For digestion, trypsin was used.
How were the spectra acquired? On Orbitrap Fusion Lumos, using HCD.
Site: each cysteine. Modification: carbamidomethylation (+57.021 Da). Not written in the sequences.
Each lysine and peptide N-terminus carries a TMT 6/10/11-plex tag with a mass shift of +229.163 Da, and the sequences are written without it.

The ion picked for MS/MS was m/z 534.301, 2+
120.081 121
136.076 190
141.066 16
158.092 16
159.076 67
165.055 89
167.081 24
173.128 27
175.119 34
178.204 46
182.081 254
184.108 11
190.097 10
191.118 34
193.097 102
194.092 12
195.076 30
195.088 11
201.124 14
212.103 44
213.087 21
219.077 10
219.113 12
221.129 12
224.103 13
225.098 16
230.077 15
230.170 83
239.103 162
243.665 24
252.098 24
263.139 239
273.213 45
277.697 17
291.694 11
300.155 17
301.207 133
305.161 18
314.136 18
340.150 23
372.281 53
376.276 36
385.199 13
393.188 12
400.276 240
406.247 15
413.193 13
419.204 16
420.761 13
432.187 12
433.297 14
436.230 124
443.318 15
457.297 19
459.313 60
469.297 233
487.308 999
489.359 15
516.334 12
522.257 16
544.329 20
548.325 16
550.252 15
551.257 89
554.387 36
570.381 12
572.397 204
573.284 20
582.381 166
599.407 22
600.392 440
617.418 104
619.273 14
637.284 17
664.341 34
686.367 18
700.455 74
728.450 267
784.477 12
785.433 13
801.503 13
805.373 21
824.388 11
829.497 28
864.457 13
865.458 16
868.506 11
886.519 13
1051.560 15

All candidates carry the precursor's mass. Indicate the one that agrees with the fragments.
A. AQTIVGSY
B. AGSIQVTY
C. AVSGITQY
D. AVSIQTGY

Chosen: D (AVSIQTGY). b and y ions matched to peaks: 3 for A, 3 for B, 6 for C and 10 for D.

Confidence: 99%
Assignments: 487.308 is b3, 600.392 is b4, 728.450 is b5, 182.081 is y1, 400.276 is b2, 469.297 is b3-H2O, 572.397 is a4, 136.076 is imm Y, 582.381 is b4-H2O, 239.103 is y2, 301.207 is b1, 230.170 is tag ion, 700.455 is a5, 159.076 is int. TG, 459.313 is a3, 372.281 is a2, 273.213 is a1, 829.497 is b6, 173.128 is int. SI-CO, 340.150 is y3, 141.066 is int. TG-H2O, 201.124 is int. SI, 801.503 is a6, 886.519 is b7, 868.506 is b7-H2O